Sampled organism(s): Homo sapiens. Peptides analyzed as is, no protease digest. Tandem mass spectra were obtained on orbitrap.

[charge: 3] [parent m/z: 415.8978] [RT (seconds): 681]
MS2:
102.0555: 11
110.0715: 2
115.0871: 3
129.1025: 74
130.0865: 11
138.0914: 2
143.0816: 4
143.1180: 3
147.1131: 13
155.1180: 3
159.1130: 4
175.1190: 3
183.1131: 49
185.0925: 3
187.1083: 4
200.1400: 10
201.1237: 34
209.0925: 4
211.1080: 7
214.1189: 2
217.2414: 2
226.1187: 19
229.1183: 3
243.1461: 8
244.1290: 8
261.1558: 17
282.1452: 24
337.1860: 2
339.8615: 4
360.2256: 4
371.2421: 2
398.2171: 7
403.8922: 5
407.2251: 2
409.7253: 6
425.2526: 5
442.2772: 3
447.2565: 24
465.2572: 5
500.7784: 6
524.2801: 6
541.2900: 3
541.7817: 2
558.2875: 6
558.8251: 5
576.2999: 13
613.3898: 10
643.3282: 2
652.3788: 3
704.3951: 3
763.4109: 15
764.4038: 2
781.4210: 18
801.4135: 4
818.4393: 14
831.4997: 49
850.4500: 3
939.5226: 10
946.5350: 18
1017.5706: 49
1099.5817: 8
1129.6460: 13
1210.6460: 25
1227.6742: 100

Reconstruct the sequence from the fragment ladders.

The precursor at m/z 415.8978 with charge 3+ has a neutral mass of 1244.672 Da.

y ions in order from the C-terminus, measured from water plus a proton (19.018):
y1 147.1131: +128.0953 = K
y2 261.1558: +114.0427 = N
y3 360.2256: +99.0698 = V
y4 447.2565: +87.0309 = S
y5 576.2999: +129.0434 = E
y6 704.3951: +128.0952 = K
y7 818.4393: +114.0442 = N
y8 946.5350: +128.0957 = K
y9 1017.5706: +71.0356 = A
Step from the final y ion to the whole peptide (MH+): 228.11 = a gap that could be D + L/I, or E + V, or M + P

Reading the b ions from the N-terminus, with a proton (1.007) as the start:
b2 229.1183: +228.1110 = a gap that could be D + L/I, or E + V, or M + P
b ion 1099.5817: +870.4634 = residues not identified by this step
From the end of the b ladder to the whole peptide (MH+, less water): 128.09 = K

These singly charged ions give only part of the sequence: <gap 228.1110>AKNKESVNK.

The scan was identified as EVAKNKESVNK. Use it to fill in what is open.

The gap of 228.1110 is EV, calculated 228.111.
Total: 1244.672 Da calculated, 1244.672 Da from the precursor.

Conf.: 0.99
Annotated peaks:
| m/z | ion |
|---|---|
| 102.0555 | a1 |
| 129.1025 | y1-H2O |
| 130.0865 | y1-NH3 |
| 147.1131 | y1 |
| 159.1130 | SV-CO internal |
| 187.1083 | SV internal |
| 200.1400 | AK internal |
| 201.1237 | a2 |
| 211.1080 | b2-H2O |
| 214.1189 | VN internal |
| 229.1183 | b2 |
| 243.1461 | y2-H2O |
| 244.1290 | y2-NH3 |
| 261.1558 | y2 |
| 282.1452 | b3-H2O |
| 339.8615 | y9+++ |
| 360.2256 | y3 |
| 371.2421 | KNK internal |
| 409.7253 | y7++ |
| 442.2772 | AKNK internal |
| 447.2565 | y4 |
| 465.2572 | y8-NH3++ |
| 500.7784 | y9-NH3++ |
| 524.2801 | b5-H2O |
| 541.2900 | b10-H2O++ |
| 541.7817 | b10-NH3++ |
| 558.2875 | y5-H2O |
| 558.8251 | y10++ |
| 576.2999 | y5 |
| 652.3788 | b6-H2O |
| 704.3951 | y6 |
| 781.4210 | b7-H2O |
| 801.4135 | y7-NH3 |
| 818.4393 | y7 |
| 946.5350 | y8 |
| 1017.5706 | y9 |
| 1099.5817 | b10 |